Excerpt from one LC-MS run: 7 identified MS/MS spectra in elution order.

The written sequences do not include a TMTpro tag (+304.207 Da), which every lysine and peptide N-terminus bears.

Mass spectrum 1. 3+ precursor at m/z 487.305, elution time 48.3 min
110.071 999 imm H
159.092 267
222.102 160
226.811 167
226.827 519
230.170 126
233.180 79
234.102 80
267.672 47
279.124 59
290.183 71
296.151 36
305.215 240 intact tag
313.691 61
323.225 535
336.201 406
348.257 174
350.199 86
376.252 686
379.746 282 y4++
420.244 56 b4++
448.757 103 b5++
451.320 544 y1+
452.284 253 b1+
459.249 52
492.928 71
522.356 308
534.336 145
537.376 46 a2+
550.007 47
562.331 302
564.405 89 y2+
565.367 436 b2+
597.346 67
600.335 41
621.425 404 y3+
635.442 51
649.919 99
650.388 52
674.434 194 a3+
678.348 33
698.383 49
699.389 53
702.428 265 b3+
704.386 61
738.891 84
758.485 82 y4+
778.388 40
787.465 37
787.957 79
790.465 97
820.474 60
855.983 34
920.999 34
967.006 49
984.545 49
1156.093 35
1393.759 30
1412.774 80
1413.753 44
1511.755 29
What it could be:
1) FLHHGIK, probability 99%
Formula: C57[13C]14H112N14[15N]4O14 | Residues whose order the peaks leave open: none

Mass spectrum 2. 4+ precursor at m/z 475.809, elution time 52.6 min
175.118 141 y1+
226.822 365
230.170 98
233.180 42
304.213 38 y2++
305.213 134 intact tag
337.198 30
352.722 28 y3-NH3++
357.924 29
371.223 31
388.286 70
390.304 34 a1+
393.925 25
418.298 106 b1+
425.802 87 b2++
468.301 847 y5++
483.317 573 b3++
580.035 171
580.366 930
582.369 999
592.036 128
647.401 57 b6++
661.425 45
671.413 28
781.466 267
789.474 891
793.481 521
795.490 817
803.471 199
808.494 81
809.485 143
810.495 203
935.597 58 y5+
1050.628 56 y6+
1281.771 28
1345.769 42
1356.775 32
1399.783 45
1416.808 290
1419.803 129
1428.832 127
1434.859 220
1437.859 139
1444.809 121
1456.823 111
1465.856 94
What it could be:
1) LKDLTNKR, probability 95%
Formula: C66[13C]21H153N17[15N]6O22 | Residues whose order the peaks leave open: L4-N6

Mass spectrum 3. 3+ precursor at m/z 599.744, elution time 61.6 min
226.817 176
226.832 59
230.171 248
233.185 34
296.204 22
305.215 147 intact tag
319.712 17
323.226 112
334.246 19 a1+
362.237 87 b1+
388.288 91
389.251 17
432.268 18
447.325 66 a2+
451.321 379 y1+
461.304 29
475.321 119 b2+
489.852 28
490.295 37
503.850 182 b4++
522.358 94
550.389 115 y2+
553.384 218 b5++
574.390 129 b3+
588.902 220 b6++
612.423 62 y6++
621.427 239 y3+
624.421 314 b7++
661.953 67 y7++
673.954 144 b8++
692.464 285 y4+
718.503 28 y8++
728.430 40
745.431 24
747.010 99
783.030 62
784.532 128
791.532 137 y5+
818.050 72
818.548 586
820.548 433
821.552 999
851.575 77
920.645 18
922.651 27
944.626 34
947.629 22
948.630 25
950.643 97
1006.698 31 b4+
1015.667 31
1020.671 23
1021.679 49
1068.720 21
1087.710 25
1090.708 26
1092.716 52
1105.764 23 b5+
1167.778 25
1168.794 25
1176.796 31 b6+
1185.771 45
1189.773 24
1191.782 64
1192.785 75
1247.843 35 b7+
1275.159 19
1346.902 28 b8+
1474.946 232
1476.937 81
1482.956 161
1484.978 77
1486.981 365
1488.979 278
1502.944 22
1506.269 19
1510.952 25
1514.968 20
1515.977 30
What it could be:
1) GIVKVAAVK, probability 99%
Formula: C65[13C]21H152N14[15N]6O19 | Residues whose order the peaks leave open: none

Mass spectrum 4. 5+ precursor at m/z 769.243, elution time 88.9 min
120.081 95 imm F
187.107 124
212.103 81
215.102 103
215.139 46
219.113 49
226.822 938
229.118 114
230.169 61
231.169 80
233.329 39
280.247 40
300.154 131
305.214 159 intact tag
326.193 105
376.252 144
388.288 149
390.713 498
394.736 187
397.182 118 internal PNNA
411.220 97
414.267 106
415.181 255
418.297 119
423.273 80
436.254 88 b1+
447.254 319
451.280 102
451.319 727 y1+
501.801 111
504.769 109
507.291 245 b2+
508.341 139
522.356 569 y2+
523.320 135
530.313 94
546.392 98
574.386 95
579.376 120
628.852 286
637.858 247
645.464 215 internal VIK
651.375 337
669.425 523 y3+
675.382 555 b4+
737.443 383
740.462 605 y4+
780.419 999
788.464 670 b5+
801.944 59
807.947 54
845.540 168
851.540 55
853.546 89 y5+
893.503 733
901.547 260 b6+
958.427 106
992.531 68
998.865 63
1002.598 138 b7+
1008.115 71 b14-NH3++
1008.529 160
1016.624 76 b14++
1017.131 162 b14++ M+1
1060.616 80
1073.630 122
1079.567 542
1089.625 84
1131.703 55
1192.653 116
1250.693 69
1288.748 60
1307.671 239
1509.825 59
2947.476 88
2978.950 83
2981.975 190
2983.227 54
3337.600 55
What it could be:
1) MAPALLTGNTIVIKPSEFTPNNAIAFAK, probability 90%
Formula: C158[13C]21H292N36[15N]6O47S | Residues whose order the peaks leave open: P3-A4, G8-K14, P15-A23

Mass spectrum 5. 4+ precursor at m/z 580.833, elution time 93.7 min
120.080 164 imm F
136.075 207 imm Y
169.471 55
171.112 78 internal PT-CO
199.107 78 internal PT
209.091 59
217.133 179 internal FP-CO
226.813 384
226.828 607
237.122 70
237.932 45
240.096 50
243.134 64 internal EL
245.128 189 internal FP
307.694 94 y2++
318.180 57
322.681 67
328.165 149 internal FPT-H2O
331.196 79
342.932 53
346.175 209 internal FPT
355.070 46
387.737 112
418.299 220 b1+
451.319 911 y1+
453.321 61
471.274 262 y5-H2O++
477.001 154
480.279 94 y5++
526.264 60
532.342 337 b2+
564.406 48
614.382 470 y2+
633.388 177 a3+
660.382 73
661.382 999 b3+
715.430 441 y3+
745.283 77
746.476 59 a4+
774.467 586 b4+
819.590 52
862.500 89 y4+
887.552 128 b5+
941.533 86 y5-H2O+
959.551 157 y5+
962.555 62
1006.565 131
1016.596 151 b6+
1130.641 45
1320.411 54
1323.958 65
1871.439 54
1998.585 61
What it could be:
1) LNELLEFPTPFTYK, probability 99%
Formula: C99[13C]14H172N18[15N]4O29 | Residues whose order the peaks leave open: F7-T9

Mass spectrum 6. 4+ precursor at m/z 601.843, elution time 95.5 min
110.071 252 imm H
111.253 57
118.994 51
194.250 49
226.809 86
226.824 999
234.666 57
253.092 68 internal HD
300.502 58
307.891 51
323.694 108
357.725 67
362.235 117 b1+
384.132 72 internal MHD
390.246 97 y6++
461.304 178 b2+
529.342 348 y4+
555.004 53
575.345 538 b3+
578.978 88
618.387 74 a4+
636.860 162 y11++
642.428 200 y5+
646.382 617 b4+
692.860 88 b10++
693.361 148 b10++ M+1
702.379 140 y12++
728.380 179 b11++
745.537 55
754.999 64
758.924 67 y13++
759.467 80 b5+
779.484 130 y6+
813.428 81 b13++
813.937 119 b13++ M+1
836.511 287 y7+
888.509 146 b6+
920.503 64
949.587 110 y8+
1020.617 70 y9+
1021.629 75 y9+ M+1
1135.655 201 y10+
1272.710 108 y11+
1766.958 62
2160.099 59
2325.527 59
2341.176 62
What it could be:
1) GVNAIELMHDAIGHILQLR, probability 99%
Formula: C100[13C]7H179N29[15N]2O29S | Residues whose order the peaks leave open: L16-R19

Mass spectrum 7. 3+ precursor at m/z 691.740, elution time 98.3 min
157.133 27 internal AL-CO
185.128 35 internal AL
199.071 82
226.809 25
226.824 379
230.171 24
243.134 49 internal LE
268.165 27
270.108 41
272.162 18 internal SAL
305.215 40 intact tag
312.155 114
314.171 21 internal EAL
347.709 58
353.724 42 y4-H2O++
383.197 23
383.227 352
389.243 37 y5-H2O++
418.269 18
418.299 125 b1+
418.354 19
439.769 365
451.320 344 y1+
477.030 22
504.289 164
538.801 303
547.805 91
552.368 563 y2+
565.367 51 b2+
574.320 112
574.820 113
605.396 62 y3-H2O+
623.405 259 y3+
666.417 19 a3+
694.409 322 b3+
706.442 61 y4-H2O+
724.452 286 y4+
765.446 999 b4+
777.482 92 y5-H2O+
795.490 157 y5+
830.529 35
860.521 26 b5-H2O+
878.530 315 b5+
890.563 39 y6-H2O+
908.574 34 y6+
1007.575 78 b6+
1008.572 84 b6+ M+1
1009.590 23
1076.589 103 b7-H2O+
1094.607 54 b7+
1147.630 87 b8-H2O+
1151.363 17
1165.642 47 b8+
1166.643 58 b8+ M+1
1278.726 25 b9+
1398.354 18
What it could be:
1) IFEALESALATATK, probability 99%
Formula: C82[13C]14H159N17[15N]4O28 | Residues whose order the peaks leave open: none

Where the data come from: Cleaved with trypsin. What were the spectra measured on? Orbitrap Fusion Lumos.